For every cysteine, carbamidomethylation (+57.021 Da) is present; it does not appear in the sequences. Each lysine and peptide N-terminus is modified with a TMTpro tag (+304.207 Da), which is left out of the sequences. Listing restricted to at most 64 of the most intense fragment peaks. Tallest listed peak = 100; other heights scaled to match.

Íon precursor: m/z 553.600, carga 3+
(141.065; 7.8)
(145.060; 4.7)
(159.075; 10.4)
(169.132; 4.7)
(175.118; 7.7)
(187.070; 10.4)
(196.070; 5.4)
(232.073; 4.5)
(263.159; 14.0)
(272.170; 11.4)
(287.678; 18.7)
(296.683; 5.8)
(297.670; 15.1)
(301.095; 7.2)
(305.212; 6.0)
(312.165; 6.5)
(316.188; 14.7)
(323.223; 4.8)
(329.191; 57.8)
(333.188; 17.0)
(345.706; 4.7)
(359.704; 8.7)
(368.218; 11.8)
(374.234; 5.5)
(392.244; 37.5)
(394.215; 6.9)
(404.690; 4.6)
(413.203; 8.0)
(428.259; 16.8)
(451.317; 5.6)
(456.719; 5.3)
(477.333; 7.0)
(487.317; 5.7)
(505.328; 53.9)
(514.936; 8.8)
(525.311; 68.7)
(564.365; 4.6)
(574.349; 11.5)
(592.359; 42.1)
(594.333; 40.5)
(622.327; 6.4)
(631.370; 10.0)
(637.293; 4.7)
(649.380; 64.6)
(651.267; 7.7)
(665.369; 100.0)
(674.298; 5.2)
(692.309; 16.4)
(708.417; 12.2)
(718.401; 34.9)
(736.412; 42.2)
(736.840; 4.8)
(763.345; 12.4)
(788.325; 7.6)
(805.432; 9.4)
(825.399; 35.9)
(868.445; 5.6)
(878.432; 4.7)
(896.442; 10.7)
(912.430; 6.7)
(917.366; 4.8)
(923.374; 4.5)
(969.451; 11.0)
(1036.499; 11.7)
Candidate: SLSGSCAS[Phospho]PVGPR (prob. 99%)
Mods: phosphorylation on S8
Calculated mass: 1657.7820 Da
Explained intensity: 81%
Bond coverage: 12 of 12
Neutral mass: 1657.778 Da
Order taken from the database: none
Peak annotations: 145.060: int(SG), 175.118: y1, 232.073: int(CA), 263.159: y5(2+), 272.170: y2, 297.670: y6-H3PO4(2+), 305.212: cleaved tag, 312.165: y3-NH3, 329.191: y3, 333.188: y7-H3PO4(2+), 392.244: b1, 413.203: y8-H3PO4(2+), 428.259: y4, 456.719: y9-H3PO4(2+), 477.333: a2, 487.317: b2-H2O, 505.328: b2, 525.311: y5, 564.365: a3, 574.349: b3-H2O, 592.359: b3, 594.333: y6-H3PO4, 631.370: b4-H2O, 649.380: b4, 665.369: y7-H3PO4, 674.298: y6-H2O, 692.309: y6, 708.417: a5, 718.401: b5-H2O, 736.412: b5, 763.345: y7, 825.399: y8-H3PO4, 868.445: a6, 878.432: b6-H2O, 896.442: b6, 912.430: y9-H3PO4, 923.374: y8, 969.451: y10-H3PO4, 1036.499: b8-H3PO4

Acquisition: Conditions of this sample: fraction: 6. The protease here was trypsin. Fragmentation | HCD.